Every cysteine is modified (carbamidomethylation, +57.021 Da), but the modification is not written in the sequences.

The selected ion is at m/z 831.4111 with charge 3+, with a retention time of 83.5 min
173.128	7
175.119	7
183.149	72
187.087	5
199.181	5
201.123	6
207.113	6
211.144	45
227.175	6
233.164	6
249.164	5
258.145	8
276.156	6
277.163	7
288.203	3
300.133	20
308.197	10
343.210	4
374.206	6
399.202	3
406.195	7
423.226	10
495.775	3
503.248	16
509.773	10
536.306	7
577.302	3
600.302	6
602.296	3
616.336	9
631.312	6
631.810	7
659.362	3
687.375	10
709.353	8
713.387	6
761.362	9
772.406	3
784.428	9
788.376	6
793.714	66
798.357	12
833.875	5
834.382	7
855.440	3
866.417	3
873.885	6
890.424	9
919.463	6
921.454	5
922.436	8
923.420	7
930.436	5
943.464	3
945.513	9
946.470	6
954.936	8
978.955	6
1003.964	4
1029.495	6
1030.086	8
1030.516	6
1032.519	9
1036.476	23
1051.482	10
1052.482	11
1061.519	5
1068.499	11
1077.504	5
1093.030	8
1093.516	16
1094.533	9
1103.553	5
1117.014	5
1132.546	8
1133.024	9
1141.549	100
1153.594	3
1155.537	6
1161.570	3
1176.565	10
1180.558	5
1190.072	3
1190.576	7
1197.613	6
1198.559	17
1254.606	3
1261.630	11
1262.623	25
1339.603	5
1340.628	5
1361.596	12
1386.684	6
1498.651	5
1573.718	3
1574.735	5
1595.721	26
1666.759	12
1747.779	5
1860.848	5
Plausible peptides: no reliable match
Precursor neutral mass: 2491.211 Da

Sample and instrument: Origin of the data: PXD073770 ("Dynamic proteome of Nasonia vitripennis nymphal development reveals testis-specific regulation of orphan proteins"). Organism: Nasonia vitripennis. Proteins were subjected to digestion with trypsin. Instrument: Q Exactive HF.